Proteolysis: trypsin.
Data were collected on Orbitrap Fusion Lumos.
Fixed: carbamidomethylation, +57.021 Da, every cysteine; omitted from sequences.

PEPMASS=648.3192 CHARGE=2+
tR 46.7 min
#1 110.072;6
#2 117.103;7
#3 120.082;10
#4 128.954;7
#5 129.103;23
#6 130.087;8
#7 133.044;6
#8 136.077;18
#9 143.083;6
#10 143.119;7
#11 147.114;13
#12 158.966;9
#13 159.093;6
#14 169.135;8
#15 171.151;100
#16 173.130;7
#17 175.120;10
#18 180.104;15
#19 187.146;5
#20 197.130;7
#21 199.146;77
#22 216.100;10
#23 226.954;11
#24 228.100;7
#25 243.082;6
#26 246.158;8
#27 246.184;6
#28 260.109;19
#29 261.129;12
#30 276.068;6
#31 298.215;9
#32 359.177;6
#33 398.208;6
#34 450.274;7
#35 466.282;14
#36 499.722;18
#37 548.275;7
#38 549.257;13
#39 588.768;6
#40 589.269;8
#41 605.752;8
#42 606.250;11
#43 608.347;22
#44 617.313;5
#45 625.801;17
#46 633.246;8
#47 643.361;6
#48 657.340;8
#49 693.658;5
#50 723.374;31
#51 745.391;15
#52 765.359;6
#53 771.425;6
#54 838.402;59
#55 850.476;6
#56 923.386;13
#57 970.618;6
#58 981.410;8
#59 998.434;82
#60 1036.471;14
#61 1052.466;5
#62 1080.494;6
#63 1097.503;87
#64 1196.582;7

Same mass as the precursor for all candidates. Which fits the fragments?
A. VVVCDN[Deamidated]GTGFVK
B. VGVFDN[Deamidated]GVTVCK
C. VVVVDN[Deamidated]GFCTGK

Answer: A (VVVCDN[Deamidated]GTGFVK). The b and y ions that match come to 13 for A, 2 for B and 8 for C.

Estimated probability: 0.99
Annotated peaks: 171.151 a(2) | 1097.503 y(10) | 998.434 y(9) | 199.146 b(2) | 838.402 y(8) | 723.374 y(7) | 129.103 y(1)-H2O | 608.347 y(6) | 260.109 internal-VC | 499.722 y(9) 2+ | 147.114 y(1) | 549.257 y(10) 2+ | 216.100 internal-GTG | 120.082 immonium F | 298.215 b(3) | 130.087 y(1)-NH3 | 981.410 y(9)-NH3 | 1196.582 y(11) | 450.274 y(4) | 359.177 internal-VVC | 276.068 internal-CD | 246.184 y(2) | 133.044 immonium C(cam)